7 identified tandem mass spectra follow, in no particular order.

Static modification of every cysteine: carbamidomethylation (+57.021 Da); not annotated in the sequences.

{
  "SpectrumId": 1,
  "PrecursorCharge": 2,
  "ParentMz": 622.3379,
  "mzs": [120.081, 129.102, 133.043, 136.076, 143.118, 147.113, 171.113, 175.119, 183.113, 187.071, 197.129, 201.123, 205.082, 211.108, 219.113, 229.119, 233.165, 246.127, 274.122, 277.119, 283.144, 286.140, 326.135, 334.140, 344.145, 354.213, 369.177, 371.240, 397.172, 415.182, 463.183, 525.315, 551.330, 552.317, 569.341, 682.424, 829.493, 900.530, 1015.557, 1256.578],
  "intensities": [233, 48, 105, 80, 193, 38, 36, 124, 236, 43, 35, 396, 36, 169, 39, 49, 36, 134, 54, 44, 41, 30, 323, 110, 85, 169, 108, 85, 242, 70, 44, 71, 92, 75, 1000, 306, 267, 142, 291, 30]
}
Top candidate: EVDAFIPTPVR (0.99)
Theoretical neutral mass: 1242.6608 Da
Matched intensity: 77%
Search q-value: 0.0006
Marked peaks: 175.12 y1, 371.24 y3, 569.34 y5, 682.42 y6, 829.49 y7, 900.53 y8, 1015.56 y9, 229.12 b2, 344.15 b3, 415.18 b4, 354.21 y3-NH3, 551.33 y5-H2O, 552.32 y5-NH3, 211.11 b2-H2O, 326.14 b3-H2O, 397.17 b4-H2O, 201.12 a2, 187.07 internal DA, 197.13 internal PV, 219.11 internal AF, 286.14 internal VDA, 334.14 internal DAF, 120.08 imm(F)

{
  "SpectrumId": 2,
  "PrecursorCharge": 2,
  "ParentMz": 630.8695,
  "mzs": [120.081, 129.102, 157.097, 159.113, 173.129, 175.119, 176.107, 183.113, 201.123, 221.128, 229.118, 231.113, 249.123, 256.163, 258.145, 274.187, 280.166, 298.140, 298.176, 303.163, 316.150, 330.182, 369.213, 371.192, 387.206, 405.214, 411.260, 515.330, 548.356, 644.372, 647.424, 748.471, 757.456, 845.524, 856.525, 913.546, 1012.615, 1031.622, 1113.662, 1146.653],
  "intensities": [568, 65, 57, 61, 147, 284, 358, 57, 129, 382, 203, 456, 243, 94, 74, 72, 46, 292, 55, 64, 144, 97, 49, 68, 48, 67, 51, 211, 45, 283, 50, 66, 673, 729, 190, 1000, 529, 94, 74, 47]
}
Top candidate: FTVGVLEQIVR (0.99)
Theoretical neutral mass: 1259.7238 Da
Matched intensity: 71%
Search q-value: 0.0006
Marked peaks: 175.12 y1, 274.19 y2, 515.33 y4, 644.37 y5, 757.46 y6, 856.53 y7, 913.55 y8, 1012.62 y9, 1113.66 y10, 249.12 b2, 405.21 b4, 231.11 b2-H2O, 330.18 b3-H2O, 387.21 b4-H2O, 221.13 a2, 129.10 internal VG-CO, 157.10 internal VG, 173.13 internal TV-CO, 183.11 internal TV-H2O, 201.12 internal TV, 256.16 internal VGV, 258.15 internal TVG, 371.19 internal LEQ, 120.08 imm(F)

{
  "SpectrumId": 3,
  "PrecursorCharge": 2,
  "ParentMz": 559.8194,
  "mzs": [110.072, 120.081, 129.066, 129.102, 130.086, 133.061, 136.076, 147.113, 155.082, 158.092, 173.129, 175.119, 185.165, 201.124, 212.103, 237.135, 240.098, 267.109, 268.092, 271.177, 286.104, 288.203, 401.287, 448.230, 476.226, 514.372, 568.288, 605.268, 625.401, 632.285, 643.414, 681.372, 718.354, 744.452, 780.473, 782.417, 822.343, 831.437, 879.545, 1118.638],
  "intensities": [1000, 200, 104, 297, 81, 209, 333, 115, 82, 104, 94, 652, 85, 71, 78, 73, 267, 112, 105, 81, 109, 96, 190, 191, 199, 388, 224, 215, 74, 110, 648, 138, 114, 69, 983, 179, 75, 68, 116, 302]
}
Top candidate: [-17.0265]-QQVHEILIR (0.99)
Theoretical neutral mass: 1117.6244 Da
Matched intensity: 69%
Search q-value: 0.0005
Marked peaks: 175.12 y1, 288.20 y2, 401.29 y3, 514.37 y4, 643.41 y5, 780.47 y6, 879.55 y7, 240.10 b2, 476.23 b4, 605.27 b5, 718.35 b6, 831.44 b7, 158.09 y1-NH3, 271.18 y2-NH3, 625.40 y5-H2O, 212.10 a2, 448.23 a4, 1118.64 prec, 237.14 internal VH, 267.11 internal HE, 110.07 imm(H)

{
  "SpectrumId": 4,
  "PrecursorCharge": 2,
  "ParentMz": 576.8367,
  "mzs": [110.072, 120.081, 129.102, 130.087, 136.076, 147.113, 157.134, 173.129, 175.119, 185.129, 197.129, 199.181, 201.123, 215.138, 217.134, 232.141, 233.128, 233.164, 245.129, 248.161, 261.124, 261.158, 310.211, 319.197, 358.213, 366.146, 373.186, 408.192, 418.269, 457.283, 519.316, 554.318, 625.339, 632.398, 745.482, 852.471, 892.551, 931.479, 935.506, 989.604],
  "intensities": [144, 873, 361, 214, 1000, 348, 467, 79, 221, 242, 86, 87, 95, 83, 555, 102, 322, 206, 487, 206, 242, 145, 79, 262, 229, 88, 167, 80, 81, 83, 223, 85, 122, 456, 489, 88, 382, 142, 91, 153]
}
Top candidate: YPFILTVATK (0.99)
Theoretical neutral mass: 1151.6590 Da
Matched intensity: 78%
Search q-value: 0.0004
Marked peaks: 147.11 y1, 248.16 y2, 319.20 y3, 418.27 y4, 519.32 y5, 632.40 y6, 745.48 y7, 892.55 y8, 989.60 y9, 261.12 b2, 408.19 b3, 129.10 y1-H2O, 130.09 y1-NH3, 233.13 a2, 173.13 internal TV-CO, 197.13 internal LT-H2O, 201.12 internal TV, 215.14 internal LT, 217.13 internal PF-CO, 233.16 internal FI-CO, 245.13 internal PF, 261.16 internal FI, 358.21 internal PFI, 120.08 imm(F), 136.08 imm(Y)

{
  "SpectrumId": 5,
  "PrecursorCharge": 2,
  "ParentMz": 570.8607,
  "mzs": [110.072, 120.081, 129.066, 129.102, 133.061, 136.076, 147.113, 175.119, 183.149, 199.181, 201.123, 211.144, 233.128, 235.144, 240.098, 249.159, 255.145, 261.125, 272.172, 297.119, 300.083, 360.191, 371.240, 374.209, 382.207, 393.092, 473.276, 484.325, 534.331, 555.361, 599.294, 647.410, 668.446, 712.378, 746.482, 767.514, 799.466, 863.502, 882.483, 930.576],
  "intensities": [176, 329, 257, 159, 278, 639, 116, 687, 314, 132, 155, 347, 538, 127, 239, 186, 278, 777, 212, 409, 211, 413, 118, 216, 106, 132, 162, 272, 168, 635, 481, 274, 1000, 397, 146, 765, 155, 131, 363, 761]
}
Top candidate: LPYVLAIVPR (0.99)
Theoretical neutral mass: 1139.7067 Da
Matched intensity: 61%
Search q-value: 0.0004
Marked peaks: 175.12 y1, 272.17 y2, 371.24 y3, 484.33 y4, 555.36 y5, 668.45 y6, 767.51 y7, 930.58 y8, 211.14 b2, 374.21 b3, 473.28 b4, 255.15 y2-NH3, 183.15 a2, 233.13 internal PY-CO, 261.13 internal PY, 360.19 internal PYV, 136.08 imm(Y)

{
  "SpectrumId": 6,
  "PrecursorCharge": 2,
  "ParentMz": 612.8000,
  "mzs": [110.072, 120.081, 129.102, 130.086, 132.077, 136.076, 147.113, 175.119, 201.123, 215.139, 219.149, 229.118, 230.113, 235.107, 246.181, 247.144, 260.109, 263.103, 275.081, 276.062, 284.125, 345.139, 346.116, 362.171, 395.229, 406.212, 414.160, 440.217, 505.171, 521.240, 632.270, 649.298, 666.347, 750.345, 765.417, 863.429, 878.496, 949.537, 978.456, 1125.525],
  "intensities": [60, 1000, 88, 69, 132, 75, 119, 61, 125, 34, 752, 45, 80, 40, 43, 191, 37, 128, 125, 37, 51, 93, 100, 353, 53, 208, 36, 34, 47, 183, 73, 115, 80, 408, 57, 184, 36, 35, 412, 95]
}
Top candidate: VFDITQDCVK (0.99)
Theoretical neutral mass: 1223.5856 Da
Matched intensity: 84%
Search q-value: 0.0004
Marked peaks: 147.11 y1, 246.18 y2, 406.21 y3, 521.24 y4, 649.30 y5, 750.35 y6, 863.43 y7, 978.46 y8, 1125.53 y9, 247.14 b2, 362.17 b3, 129.10 y1-H2O, 130.09 y1-NH3, 632.27 y5-NH3, 219.15 a2, 201.12 internal DI-CO, 215.14 internal IT, 229.12 internal DI, 230.11 internal TQ, 235.11 internal FD-CO, 260.11 internal CV, 263.10 internal FD, 276.06 internal DC, 345.14 internal TQD, 505.17 internal TQDC, 120.08 imm(F)

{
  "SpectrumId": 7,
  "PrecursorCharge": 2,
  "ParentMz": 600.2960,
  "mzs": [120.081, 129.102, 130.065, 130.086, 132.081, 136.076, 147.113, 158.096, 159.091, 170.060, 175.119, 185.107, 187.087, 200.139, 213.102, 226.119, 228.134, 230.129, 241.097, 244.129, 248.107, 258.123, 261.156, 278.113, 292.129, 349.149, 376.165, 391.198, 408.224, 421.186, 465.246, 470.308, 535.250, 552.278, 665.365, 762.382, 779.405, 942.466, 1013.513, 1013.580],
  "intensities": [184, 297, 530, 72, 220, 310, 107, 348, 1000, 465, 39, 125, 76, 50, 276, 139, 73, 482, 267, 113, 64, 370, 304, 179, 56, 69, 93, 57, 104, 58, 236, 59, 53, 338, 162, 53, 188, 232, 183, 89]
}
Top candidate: WAYNLSGFNK (0.99)
Theoretical neutral mass: 1198.5771 Da
Matched intensity: 66%
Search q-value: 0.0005
Marked peaks: 147.11 y1, 261.16 y2, 408.22 y3, 465.25 y4, 552.28 y5, 665.37 y6, 779.41 y7, 942.47 y8, 1013.51 y9, 258.12 b2, 421.19 b3, 129.10 y1-H2O, 130.09 y1-NH3, 244.13 y2-NH3, 391.20 y3-NH3, 535.25 y5-NH3, 762.38 y7-NH3, 230.13 a2, 200.14 internal NL-CO, 228.13 internal NL, 278.11 internal YN, 292.13 internal SGF, 349.15 internal AYN, 120.08 imm(F), 136.08 imm(Y), 159.09 imm(W)

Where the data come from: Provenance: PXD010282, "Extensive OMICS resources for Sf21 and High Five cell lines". The study covers Spodoptera frugiperda and Trichoplusia ni. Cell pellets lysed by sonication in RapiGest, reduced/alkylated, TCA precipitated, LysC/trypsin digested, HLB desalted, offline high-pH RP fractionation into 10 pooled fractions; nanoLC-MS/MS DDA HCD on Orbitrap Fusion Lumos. Digestion: trypsin. These are deconvoluted peaks, so an ion of higher charge, the precursor included, can appear at its 1+ m/z.